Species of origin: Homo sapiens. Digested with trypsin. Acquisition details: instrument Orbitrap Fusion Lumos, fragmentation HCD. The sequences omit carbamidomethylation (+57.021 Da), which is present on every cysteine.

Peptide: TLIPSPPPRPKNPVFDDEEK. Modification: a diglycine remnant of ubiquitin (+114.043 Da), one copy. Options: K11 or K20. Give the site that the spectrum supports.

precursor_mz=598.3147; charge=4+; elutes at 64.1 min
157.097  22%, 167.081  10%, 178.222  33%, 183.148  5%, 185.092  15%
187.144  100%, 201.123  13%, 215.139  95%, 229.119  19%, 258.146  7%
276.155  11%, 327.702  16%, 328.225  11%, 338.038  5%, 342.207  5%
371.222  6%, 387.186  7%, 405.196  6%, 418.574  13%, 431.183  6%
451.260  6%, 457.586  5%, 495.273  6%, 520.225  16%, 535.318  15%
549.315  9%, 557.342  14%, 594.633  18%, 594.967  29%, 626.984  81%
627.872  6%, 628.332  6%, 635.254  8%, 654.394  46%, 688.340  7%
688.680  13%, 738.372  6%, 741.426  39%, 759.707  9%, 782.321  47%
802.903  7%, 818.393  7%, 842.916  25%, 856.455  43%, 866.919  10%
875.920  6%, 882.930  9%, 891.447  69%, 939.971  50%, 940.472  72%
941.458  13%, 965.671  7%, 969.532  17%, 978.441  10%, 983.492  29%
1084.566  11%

K11 is the site: TLIPSPPPRPK(gg)NPVFDDEEK. The site that agrees with y2 at 276.155, y4 at 520.225 and y6 at 782.321 is K11 and not K20.

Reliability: firm, 99%
Fragment annotation:
m/z 157.097: int. PS-CO
m/z 167.081: int. PS-H2O
m/z 185.092: int. PS
m/z 187.144: a2
m/z 215.139: b2
m/z 258.146: y2-H2O
m/z 276.155: y2
m/z 328.225: b3
m/z 387.186: y3-H2O
m/z 405.196: y3
m/z 520.225: y4
m/z 594.633: y14+++
m/z 594.967: y14+++ 13C
m/z 626.984: y15+++
m/z 635.254: y5
m/z 688.340: y17+++
m/z 688.680: y17+++ 13C
m/z 782.321: y6
m/z 842.916: y13++
m/z 882.930: y14-NH3++
m/z 891.447: y14++
m/z 939.971: y15++
m/z 940.472: y15++ 13C
m/z 978.441: y8
m/z 983.492: y16++